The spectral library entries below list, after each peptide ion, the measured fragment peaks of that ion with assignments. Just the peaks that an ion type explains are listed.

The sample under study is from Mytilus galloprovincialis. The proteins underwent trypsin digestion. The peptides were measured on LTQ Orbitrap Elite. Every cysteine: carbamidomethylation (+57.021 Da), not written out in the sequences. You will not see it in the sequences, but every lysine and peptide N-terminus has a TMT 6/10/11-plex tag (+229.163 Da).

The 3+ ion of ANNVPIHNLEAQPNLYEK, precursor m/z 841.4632
110.0711 47 imm H
200.1397 4 internal NL-CO
212.1032 4 internal PN
228.1344 4 internal NL
230.1700 31 tag ion
252.1100 7 internal HN
273.2128 5 a1
325.1877 7 internal PNL
376.2755 20 y1
415.2508 4 b2
494.2356 5 internal HNLE
501.2966 4 a3
505.3197 13 y2
529.2932 46 b3
600.3657 29 a4
628.3617 100 b4
668.3822 32 y3
725.4130 6 b5
781.4685 17 y4
810.5012 26 a6
838.4974 93 b6
895.5039 10 y5
975.5532 11 b7
992.5607 90 y6
1103.5864 13 y7-NH3
1191.6544 12 y8
Confidence: 99%

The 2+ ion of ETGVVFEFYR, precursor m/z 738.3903
120.0807 74 imm F
136.0757 64 imm Y
158.0932 12 y1-NH3
175.1189 51 y1
230.1705 76 tag ion
258.1456 7 internal TGV
321.1559 22 y2-NH3
331.2178 19 a1
338.1838 8 y2
359.2130 26 b1
460.2625 11 b2
468.2252 15 y3-NH3
485.2501 27 y3
517.2822 36 b3
588.3558 28 a4
614.2952 8 y4
616.3513 77 b4
687.4241 11 a5
715.4172 100 b5
761.3656 9 y5
860.4269 12 y6
862.4906 42 b6
963.5376 12 a7
991.5317 45 b7
1016.5178 35 y8
1117.5642 58 y9
1138.5995 9 b8
Confidence: 99%

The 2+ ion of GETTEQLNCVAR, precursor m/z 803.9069
101.0706 10 imm Q
112.0874 8 imm R-NH3
133.0431 14 imm C(cam)
158.0926 14 y1-NH3
175.1191 56 y1
230.1706 41 tag ion
246.1562 10 y2
287.1917 14 b1
345.2255 9 y3
388.1668 6 internal LNC
388.2390 18 a2
416.2351 23 b2
489.2881 8 a3
505.2571 9 y4
517.2826 21 b3
590.3367 7 a4
600.3203 12 b4-H2O
602.2717 11 y5-NH3
618.3298 34 b4
619.2953 14 y5
719.3790 10 a5
732.3815 13 y6
747.3734 79 b5
847.4346 28 a6
860.4452 39 y7
875.4330 100 b6
960.5163 7 a7
988.5168 28 b7
1090.5332 28 y9
1102.5580 32 b8
1191.5806 49 y10
1320.6156 13 y11
Confidence: 99%

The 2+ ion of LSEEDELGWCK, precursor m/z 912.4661
230.1698 100 tag ion
315.2585 20 a1
343.2534 26 b1
376.2747 13 y1
402.2906 9 a2
430.2846 9 b2
536.3062 22 y2
722.3820 13 y3
779.4054 34 y4
803.3982 62 b5
892.4921 11 y5
904.4416 14 a6
932.4398 61 b6
1017.5265 9 a7
1021.5287 24 y6
1045.5225 17 b7
1102.5505 23 b8
Confidence: 99%